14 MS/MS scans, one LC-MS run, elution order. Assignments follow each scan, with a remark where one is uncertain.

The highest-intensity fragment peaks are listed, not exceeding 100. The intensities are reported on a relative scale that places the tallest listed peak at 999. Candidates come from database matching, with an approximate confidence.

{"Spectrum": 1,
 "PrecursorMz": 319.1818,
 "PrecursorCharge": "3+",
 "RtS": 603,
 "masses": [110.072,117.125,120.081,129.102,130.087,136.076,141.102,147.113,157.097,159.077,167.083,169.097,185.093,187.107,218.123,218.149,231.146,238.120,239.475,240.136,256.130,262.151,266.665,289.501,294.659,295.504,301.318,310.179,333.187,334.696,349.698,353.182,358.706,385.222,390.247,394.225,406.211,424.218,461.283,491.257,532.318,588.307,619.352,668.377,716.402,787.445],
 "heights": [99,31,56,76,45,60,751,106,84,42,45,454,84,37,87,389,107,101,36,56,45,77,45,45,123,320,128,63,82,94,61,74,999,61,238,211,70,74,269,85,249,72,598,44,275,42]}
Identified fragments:
147.113 y1+
390.247 y3+
461.283 y4+
231.146 y4++
532.318 y5+
266.665 y5++
619.352 y6+
310.179 y6++
716.402 y7+
358.706 y7++
239.475 y7+++
787.445 y8+
394.225 y8++
295.504 y9+++
169.097 b2+
240.136 b3+
424.218 b5+
129.102 y1-H2O+
130.087 y1-NH3+
349.698 y7-H2O++
385.222 y8-H2O++
406.211 b5-H2O+
141.102 a2+
157.097 internal PS-CO
159.077 internal SA
167.083 internal PS-H2O
185.093 internal PS
238.120 internal APS-H2O
256.130 internal APS
353.182 internal PAPS
Candidates, best first:
#1 APAPSAASRK: firm, 99%
Stretches of unproven order: S8-R9

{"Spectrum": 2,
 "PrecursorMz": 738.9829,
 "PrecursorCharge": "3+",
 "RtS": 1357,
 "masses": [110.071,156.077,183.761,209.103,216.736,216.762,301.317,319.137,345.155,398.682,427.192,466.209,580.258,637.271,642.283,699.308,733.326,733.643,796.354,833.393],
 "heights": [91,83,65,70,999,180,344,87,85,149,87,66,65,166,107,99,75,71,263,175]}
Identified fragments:
156.077 y1+
427.192 y4+
642.283 y6+
699.308 y7+
796.354 y8+
398.682 y8++
209.103 b2+
466.209 b4+
580.258 b5+
637.271 b6+
319.137 b6++
833.393 b8+
110.071 immonium H
Candidates, best first:
#1 HAEQNGPVDGQGDNPGSQAAEH: good, 90%
Stretches of unproven order: H1-A2, E3-Q4, P7-V8, D9-N14, S17-Q18, A19-E21

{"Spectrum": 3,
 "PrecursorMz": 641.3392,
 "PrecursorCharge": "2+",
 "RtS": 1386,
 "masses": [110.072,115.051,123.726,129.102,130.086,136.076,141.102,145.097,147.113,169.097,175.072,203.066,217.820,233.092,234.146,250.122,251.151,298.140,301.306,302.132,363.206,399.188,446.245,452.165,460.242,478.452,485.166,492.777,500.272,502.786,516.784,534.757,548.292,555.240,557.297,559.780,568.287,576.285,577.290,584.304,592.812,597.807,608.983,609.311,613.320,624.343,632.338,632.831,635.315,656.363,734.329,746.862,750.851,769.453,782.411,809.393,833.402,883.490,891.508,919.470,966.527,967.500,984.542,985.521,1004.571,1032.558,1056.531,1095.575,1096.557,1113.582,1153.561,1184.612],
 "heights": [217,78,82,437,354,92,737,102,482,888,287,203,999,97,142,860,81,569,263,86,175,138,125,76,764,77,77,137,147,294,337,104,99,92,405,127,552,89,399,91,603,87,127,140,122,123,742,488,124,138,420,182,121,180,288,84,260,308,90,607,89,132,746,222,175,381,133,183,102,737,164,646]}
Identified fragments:
147.113 y1+
250.122 y2+
363.206 y3+
500.272 y4+
656.363 y5+
769.453 y6+
883.490 y7+
984.542 y8+
492.777 y8++
1113.582 y9+
557.297 y9++
1184.612 y10+
592.812 y10++
169.097 b2+
298.140 b3+
399.188 b4+
782.411 b7+
919.470 b8+
460.242 b8++
1032.558 b9+
516.784 b9++
568.287 b10++
129.102 y1-H2O+
130.086 y1-NH3+
233.092 y2-NH3+
966.527 y8-H2O+
967.500 y8-NH3+
1095.575 y9-H2O+
1096.557 y9-NH3+
548.292 y9-H2O++
584.304 y10-NH3++
559.780 b10-NH3++
141.102 a2+
632.338 prec-H2O++
632.831 prec-NH3++
251.151 internal HI
302.132 internal AET
110.072 immonium H
Candidates, best first:
#1 PAETNLRHICK: firm, 99%
Stretches of unproven order: none

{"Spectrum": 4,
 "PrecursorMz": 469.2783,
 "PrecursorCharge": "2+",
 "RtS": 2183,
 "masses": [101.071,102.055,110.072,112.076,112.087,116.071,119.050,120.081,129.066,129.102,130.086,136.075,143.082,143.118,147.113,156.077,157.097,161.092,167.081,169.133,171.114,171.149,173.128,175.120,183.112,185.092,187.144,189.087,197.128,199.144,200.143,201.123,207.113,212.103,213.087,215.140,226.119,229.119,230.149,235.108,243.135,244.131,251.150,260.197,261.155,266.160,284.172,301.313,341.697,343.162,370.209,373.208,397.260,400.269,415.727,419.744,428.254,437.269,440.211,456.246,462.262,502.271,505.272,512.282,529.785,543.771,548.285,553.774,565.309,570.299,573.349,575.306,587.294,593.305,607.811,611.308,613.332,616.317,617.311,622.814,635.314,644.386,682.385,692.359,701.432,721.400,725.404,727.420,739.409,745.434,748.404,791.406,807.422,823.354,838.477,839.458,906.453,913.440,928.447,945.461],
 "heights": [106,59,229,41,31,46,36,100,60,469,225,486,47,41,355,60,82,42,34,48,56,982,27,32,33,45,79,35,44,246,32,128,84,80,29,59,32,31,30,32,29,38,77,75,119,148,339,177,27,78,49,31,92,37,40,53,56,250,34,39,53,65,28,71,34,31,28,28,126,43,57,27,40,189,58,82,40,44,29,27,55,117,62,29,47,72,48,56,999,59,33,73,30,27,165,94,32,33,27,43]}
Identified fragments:
147.113 y1+
284.172 y2+
397.260 y3+
512.282 y4+
682.385 y6+
341.697 y6++
739.409 y7+
370.209 y7++
838.477 y8+
419.744 y8++
199.144 b2+
129.102 y1-H2O+
130.086 y1-NH3+
266.160 y2-H2O+
721.400 y7-H2O+
171.149 a2+
143.118 internal GL-CO
157.097 internal VG
171.114 internal GL
201.123 internal LD-CO
229.119 internal LD
251.150 internal IH
343.162 internal GGLD
110.072 immonium H
Candidates, best first:
#1 VVGGLDIHK: firm, 99%
Stretches of unproven order: G4-L5

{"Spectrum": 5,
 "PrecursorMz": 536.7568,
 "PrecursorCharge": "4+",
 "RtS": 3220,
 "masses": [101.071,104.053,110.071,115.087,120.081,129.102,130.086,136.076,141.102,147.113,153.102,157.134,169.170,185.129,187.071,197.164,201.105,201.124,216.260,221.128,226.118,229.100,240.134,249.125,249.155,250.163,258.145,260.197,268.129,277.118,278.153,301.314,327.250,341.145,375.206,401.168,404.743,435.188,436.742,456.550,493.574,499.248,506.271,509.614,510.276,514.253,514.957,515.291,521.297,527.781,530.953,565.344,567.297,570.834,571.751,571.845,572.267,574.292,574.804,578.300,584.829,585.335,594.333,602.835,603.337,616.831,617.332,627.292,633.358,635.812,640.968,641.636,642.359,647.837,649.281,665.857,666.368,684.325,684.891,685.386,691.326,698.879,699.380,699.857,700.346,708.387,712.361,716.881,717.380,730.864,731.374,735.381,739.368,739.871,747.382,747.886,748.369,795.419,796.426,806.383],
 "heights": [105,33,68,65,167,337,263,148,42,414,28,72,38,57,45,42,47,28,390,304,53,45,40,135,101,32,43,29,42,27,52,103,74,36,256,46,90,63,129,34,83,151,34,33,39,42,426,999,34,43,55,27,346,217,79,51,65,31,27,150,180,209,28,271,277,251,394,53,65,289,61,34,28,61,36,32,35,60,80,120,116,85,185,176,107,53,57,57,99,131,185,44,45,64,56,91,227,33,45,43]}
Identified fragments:
147.113 y1+
565.344 y4+
527.781 y8++
578.300 y9++
635.812 y10++
748.369 y12++
499.248 y12+++
249.125 b2+
435.188 b4+
649.281 b6+
129.102 y1-H2O+
130.086 y1-NH3+
691.326 y11-NH3++
739.368 y12-H2O++
221.128 a2+
341.145 internal DPQ
401.168 internal EGVD
101.071 immonium Q
104.053 immonium M
120.081 immonium F
136.076 immonium Y
739.871 y12-H2O++ isotope
Candidates, best first:
#1 TFEGVDPQN[Deamidated]TSMRDVYRK: firm, 98%
Stretches of unproven order: T1-F2, E3-G4, V5-D6, P7-Q8, S11-D14, V15-R17

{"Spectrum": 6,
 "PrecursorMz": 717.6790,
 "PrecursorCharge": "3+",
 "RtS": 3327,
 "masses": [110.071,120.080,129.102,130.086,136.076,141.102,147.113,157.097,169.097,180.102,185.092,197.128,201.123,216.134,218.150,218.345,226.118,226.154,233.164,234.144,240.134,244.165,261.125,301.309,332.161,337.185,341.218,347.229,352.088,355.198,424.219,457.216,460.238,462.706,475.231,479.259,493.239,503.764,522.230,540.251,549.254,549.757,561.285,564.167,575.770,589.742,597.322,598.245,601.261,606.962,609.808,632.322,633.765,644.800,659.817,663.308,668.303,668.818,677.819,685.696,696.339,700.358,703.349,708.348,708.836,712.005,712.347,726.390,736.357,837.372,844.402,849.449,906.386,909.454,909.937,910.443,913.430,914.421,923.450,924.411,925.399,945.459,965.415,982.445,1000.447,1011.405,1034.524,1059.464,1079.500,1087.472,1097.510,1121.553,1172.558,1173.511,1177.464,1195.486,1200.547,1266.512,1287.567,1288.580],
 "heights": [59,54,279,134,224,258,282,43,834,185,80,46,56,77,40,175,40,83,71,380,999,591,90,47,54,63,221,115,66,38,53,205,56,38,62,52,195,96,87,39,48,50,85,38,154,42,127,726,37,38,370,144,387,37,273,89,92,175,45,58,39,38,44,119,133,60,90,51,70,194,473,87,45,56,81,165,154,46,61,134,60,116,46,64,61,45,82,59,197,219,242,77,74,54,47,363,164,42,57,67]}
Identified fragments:
147.113 y1+
244.165 y2+
341.218 y3+
909.454 y9+
503.764 y10++
909.937 y17++
606.962 y17+++
945.459 y18++
261.125 b2+
332.161 b3+
129.102 y1-H2O+
130.086 y1-NH3+
226.154 y2-H2O+
197.128 b2-CH4SO+
910.443 y17++ isotope
Candidates, best first:
#1 IM[Oxidation]APPERDMSPPEGDVAPPK at M+1: tentative, 55%
#2 another sequence or form: tentative, 45%

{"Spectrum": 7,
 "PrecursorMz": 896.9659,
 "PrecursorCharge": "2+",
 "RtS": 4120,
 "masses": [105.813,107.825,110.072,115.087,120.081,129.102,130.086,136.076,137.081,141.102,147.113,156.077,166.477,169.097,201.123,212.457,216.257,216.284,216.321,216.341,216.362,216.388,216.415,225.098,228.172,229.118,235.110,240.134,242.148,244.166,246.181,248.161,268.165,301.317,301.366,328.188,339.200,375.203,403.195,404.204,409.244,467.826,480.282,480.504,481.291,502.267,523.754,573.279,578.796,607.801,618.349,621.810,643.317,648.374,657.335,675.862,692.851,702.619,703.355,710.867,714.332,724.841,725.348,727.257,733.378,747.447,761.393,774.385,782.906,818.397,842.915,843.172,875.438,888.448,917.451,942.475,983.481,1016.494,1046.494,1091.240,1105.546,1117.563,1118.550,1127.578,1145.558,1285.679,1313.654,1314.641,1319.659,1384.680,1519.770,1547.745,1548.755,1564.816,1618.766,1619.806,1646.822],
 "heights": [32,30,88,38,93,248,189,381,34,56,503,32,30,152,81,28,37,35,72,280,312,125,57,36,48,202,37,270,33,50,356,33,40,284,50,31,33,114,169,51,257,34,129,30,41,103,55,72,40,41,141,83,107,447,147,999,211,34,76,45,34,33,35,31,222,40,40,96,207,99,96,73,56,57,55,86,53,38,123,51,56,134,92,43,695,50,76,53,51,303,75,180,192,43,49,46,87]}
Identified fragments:
147.113 y1+
246.181 y2+
409.244 y3+
480.282 y4+
648.374 y6+
747.447 y7+
618.349 y11++
675.862 y12++
733.378 y13++
1564.816 y14+
782.906 y14++
229.118 b2+
328.188 b3+
714.332 b6+
1046.494 b9+
523.754 b9++
1145.558 b10+
573.279 b10++
621.810 b11++
1313.654 b12+
657.335 b12++
1384.680 b13+
692.851 b13++
1547.745 b14+
774.385 b14++
1646.822 b15+
129.102 y1-H2O+
130.086 y1-NH3+
228.172 y2-H2O+
201.123 a2+
1117.563 a10+
888.448 prec-NH3++
141.102 internal PA-CO
169.097 internal PA
235.110 internal AY
240.134 internal PAA
268.165 internal VPA
339.200 internal VPAA
403.195 internal PAAY
502.267 internal PAAYV
120.081 immonium F
136.076 immonium Y
1548.755 b14+ isotope
Candidates, best first:
#1 VEVN[Deamidated]DRQGFVPAAYVK: firm, 99%
Stretches of unproven order: V1-E2, Q7-F9

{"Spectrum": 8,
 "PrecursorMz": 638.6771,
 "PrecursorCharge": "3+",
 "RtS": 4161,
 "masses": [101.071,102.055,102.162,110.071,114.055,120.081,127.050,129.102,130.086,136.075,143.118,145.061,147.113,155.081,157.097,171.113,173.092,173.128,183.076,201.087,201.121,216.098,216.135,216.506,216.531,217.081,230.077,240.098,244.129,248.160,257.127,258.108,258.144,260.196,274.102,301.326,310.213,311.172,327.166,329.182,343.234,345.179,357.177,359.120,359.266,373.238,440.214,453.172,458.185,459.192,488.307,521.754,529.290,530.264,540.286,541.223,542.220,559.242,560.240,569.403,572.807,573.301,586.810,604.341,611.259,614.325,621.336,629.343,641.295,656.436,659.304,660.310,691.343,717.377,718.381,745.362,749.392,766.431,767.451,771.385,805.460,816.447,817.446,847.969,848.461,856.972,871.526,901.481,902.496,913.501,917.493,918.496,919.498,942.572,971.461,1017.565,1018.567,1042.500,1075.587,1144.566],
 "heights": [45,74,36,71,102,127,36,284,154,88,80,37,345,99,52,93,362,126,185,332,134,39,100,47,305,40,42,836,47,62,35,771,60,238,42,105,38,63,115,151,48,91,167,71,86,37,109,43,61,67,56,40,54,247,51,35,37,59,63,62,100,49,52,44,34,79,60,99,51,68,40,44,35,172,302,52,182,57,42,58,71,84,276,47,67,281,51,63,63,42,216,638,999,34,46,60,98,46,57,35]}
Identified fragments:
147.113 y1+
260.196 y2+
359.266 y3+
569.403 y5+
656.436 y6+
871.526 y8+
805.460 y15++
856.972 y16++
201.087 b2+
745.362 b7+
971.461 b9+
1042.500 b10+
521.754 b10++
129.102 y1-H2O+
130.086 y1-NH3+
847.969 y16-H2O++
848.461 y16-NH3++
183.076 b2-H2O+
173.092 a2+
717.377 a7+
310.213 internal PLV
101.071 immonium Q
102.055 immonium E
718.381 a7+ isotope
Candidates, best first:
#1 AECTARLPEASQSPLVLK at M+1: firm, 99%
Stretches of unproven order: A1-E2, T4-L7, P8-E9, S11-Q12, P14-L15

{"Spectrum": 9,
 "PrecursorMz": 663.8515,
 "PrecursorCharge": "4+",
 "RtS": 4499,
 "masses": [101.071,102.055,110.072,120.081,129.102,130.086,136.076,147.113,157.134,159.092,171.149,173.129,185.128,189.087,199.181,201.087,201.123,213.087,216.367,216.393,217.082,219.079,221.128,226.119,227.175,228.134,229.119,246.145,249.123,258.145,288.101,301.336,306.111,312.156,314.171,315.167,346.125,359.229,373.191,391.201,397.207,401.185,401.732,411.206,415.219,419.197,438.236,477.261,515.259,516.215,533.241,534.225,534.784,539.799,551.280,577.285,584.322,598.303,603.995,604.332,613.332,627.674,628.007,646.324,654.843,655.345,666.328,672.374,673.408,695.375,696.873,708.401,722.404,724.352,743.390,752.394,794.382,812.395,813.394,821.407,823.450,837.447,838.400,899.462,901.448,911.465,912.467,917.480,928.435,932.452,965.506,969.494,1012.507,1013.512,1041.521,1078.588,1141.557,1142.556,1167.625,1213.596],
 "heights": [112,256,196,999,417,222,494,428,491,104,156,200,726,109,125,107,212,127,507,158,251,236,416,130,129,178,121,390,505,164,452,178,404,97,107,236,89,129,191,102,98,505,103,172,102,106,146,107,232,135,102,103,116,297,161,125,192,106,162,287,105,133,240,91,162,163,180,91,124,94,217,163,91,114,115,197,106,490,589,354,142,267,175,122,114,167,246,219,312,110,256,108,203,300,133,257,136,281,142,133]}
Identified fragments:
147.113 y1+
673.408 y5+
401.732 y6++
917.480 y7+
743.390 y13++
226.119 b4++
534.784 b9++
1167.625 b10+
584.322 b10++
696.873 b13++
129.102 y1-H2O+
130.086 y1-NH3+
201.123 y2-NH3+
899.462 y7-H2O+
515.259 y8-NH3++
752.394 b6-H2O+
171.149 a2+
101.071 immonium Q
102.055 immonium E
110.072 immonium H
136.076 immonium Y
159.092 immonium W
Candidates, best first:
#1 VVHDYRQGIVPAGLTEN[Deamidated]ELWRAK: good, 90%
Stretches of unproven order: V1-D4, Y5-I9, P11-G13, L14-E16, L19-A22

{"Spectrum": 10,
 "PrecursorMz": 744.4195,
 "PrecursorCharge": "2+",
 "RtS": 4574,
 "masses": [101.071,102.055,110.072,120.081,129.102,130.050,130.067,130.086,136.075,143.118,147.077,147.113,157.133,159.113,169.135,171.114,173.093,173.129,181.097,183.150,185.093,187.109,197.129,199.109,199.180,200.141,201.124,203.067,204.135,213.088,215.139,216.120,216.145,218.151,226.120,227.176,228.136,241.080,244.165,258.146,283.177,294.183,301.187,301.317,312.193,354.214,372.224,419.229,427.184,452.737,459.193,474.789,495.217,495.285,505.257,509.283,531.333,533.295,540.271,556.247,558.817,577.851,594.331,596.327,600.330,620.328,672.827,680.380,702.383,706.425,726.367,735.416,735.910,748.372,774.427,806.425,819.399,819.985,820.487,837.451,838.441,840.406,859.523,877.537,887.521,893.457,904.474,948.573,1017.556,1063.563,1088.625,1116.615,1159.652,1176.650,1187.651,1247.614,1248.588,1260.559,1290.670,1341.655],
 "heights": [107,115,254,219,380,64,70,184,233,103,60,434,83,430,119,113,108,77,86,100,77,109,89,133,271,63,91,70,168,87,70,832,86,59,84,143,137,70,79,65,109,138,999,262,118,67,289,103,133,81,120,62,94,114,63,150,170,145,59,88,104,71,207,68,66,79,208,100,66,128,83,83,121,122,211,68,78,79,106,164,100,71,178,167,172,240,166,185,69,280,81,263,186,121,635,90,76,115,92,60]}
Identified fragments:
147.113 y1+
204.135 y2+
301.187 y3+
372.224 y4+
877.537 y8+
948.573 y9+
474.789 y9++
531.333 y10++
427.184 b4+
540.271 b5+
748.372 b7+
904.474 b8+
452.737 b8++
1017.556 b9+
509.283 b9++
1116.615 b10+
558.817 b10++
1187.651 b11+
594.331 b11++
129.102 y1-H2O+
130.086 y1-NH3+
187.109 y2-NH3+
283.177 y3-H2O+
354.214 y4-H2O+
102.055 a1+
215.139 a2+
1088.625 a10+
1159.652 a11+
735.416 prec-H2O++
735.910 prec-NH3++
226.120 internal APG
110.072 immonium H
Candidates, best first:
#1 ELSD[Dehydrated]IAHRIVAPGK: tentative, 50%
#2 E[Dehydrated]LSDIAHRIVAPGK: speculative, 20%
#3 ELS[Dehydrated]DIAHRIVAPGK: speculative, 20%

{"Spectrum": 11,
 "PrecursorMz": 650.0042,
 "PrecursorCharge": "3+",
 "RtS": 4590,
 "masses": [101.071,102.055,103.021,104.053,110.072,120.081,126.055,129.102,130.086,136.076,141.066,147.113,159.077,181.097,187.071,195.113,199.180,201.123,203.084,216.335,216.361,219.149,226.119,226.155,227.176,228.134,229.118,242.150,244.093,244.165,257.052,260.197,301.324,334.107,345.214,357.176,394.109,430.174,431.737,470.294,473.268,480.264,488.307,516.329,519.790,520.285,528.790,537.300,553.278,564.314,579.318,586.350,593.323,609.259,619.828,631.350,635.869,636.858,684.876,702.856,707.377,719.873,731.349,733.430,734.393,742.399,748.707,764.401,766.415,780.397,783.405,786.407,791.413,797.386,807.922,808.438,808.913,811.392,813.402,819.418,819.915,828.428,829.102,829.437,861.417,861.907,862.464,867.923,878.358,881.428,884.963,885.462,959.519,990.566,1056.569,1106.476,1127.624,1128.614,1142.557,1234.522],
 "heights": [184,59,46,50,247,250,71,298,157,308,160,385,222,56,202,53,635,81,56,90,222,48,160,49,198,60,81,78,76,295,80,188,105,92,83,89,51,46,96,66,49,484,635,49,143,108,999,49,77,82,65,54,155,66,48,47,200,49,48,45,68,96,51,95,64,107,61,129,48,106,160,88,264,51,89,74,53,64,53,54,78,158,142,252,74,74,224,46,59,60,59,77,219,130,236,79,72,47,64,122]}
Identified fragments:
147.113 y1+
260.197 y2+
488.307 y4+
797.386 y14++
861.417 y15++
227.176 b2+
129.102 y1-H2O+
130.086 y1-NH3+
470.294 y4-H2O+
537.300 b10-H2O++
199.180 a2+
357.176 internal LQD
101.071 immonium Q
102.055 immonium E
110.072 immonium H
120.081 immonium F
Candidates, best first:
#1 ILQDIASGRHSFC[Dioxidation]EVLK: speculative, 35%
#2 another sequence or form: fair, 65%

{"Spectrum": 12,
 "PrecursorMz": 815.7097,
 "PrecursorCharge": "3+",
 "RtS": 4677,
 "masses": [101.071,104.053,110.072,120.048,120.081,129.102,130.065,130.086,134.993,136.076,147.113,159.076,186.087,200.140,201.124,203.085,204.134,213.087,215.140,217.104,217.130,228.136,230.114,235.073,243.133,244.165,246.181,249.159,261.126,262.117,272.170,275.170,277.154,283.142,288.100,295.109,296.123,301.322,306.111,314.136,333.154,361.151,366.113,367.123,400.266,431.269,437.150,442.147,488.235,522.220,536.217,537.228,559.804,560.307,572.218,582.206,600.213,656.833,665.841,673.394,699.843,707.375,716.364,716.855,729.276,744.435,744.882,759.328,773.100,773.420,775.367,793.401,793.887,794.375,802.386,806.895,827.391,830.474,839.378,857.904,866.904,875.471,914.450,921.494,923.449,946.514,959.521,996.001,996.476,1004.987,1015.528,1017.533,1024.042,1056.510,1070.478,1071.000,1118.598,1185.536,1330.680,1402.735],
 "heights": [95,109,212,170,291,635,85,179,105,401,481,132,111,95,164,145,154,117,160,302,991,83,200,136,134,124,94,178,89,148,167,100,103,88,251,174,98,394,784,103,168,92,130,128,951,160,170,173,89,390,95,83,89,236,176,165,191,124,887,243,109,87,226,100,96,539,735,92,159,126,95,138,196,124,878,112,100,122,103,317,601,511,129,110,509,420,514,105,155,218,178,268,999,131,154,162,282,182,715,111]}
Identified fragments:
147.113 y1+
204.134 y2+
275.170 y3+
431.269 y4+
560.307 y5+
673.394 y6+
744.435 y7+
875.471 y8+
946.514 y9+
1017.533 y10+
1118.598 y11+
559.804 y11++
1330.680 y13+
665.841 y13++
716.364 y14++
744.882 y15++
802.386 y16++
866.904 y17++
923.449 y18++
1004.987 y19++
159.076 b2+
306.111 b3+
437.150 b4+
600.213 b5+
129.102 y1-H2O+
130.086 y1-NH3+
656.833 y13-H2O++
793.887 y16-NH3++
857.904 y17-H2O++
914.450 y18-H2O++
996.476 y19-NH3++
288.100 b3-H2O+
536.217 b5-CH4SO+
582.206 b5-H2O+
572.218 a5+
794.375 prec-CH4SO+++
203.085 internal AM
213.087 internal PD
215.140 internal LE-CO
235.073 internal SM[Oxidation]
243.133 internal LE
249.159 internal YL-CO
277.154 internal YL
295.109 internal MY
366.113 internal SM[Oxidation]M
442.147 internal M[Oxidation]MY
104.053 immonium M
136.076 immonium Y
Candidates, best first:
#1 ASM[Oxidation]MYLEN[Deamidated]GTPDTAAMALERAGK: firm, 98%
Stretches of unproven order: A1-S2, P11-D12

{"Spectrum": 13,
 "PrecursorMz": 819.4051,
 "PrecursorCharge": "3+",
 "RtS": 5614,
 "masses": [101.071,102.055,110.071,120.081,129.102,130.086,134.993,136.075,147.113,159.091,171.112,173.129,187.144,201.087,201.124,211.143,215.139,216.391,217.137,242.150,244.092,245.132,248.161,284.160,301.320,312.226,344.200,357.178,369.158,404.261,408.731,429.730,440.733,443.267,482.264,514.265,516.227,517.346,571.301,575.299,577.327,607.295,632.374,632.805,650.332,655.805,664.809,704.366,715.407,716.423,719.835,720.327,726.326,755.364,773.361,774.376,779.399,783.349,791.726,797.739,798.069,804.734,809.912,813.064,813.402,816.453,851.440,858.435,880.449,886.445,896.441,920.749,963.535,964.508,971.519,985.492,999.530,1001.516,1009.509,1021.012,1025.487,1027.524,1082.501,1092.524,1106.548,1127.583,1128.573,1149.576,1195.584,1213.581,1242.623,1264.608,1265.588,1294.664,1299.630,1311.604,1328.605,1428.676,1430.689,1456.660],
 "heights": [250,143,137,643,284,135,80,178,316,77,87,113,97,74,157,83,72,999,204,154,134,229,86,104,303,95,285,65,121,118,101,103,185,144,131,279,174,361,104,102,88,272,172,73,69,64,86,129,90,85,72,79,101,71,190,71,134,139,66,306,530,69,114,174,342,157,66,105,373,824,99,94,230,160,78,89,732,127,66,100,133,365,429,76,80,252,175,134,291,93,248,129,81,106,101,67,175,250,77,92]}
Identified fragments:
147.113 y1+
248.161 y2+
985.492 y9+
1213.581 y11+
607.295 y11++
1428.676 y13+
880.449 b7+
440.733 b7++
1027.524 b8+
514.265 b8++
1242.623 b10+
129.102 y1-H2O+
130.086 y1-NH3+
1195.584 y11-H2O+
1009.509 b8-H2O+
999.530 a8+
797.739 prec-CH4SO+++
813.064 prec-H2O+++
813.402 prec-NH3+++
101.071 immonium Q
102.055 immonium E
110.071 immonium H
120.081 immonium F
798.069 prec-CH4SO+++ isotope
Candidates, best first:
#1 TKPRMHEFQSEVFM[Oxidation]IIGGCTK at M+1: tentative, 45%
#2 another sequence or form: tentative, 55%

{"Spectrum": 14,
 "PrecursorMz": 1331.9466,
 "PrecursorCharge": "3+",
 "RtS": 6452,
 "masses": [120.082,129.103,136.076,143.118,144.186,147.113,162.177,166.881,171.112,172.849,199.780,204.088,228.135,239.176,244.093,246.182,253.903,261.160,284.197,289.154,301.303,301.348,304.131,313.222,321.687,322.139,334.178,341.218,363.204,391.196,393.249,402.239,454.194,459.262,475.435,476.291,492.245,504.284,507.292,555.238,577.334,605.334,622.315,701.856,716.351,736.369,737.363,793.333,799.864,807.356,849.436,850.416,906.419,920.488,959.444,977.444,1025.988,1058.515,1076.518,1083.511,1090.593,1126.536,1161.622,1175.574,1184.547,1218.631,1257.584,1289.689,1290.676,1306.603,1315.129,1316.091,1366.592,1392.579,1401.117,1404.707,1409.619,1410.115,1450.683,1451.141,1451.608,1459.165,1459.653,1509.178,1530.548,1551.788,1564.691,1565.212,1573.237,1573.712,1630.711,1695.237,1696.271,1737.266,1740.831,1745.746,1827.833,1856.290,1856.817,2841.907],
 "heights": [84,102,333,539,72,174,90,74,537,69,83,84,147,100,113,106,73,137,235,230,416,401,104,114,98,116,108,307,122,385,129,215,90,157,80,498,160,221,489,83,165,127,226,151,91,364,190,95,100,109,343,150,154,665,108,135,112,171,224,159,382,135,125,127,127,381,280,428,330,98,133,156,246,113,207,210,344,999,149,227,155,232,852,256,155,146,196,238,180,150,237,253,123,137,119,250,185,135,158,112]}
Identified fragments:
147.113 y1+
246.182 y2+
393.249 y3+
507.292 y4+
622.315 y5+
736.369 y6+
849.436 y7+
920.488 y8+
1090.593 y10+
1161.622 y11+
1218.631 y12+
1289.689 y13+
1404.707 y14+
1551.788 y15+
1025.988 y20++
1126.536 y22++
1257.584 y24++
1366.592 y26++
1410.115 y27++
1459.653 y28++
1509.178 y29++
1573.237 y30++
1630.711 y31++
1695.237 y32++
1745.746 y33++
171.112 b2+
284.197 b3+
341.218 b4+
504.284 b5+
605.334 b6+
977.444 b9+
1076.518 b10+
1175.574 b11+
129.103 y1-H2O+
1306.603 y25-NH3++
1401.117 y27-H2O++
1451.141 y28-NH3++
1737.266 y33-NH3++
716.351 b7-H2O+
959.444 b9-H2O+
1058.515 b10-H2O+
1564.691 b31-NH3++
143.118 a2+
313.222 a4+
577.334 a6+
228.135 internal QV
244.093 internal DQ
304.131 internal GYT-H2O
322.139 internal GYT
334.178 internal LGY
120.082 immonium F
136.076 immonium Y
Candidates, best first:
#1 GILGYTEDQVVSCDFN[Deamidated]SNSHSSTFDAGAGIALNDNFVK: tentative, 55%
#2 GILGYTEDQVVSCDFNSN[Deamidated]SHSSTFDAGAGIALNDNFVK: tentative, 40%

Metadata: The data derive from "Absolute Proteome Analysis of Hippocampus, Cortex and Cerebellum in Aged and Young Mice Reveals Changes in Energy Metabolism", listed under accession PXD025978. Taxonomy: Mus musculus. Brain regions lysed in SDS; MED FASP digestion with LysC then trypsin without cysteine alkylation; LC-MS/MS on Q Exactive HF; MaxQuant analysis with total protein approach quantification. Conditions of this sample: strain: C57BL/10J; extract: SDS lysate, MED FASP LysC and trypsin digest. The proteins underwent trypsin digestion. Acquisition details: instrument Q Exactive HF, fragmentation HCD.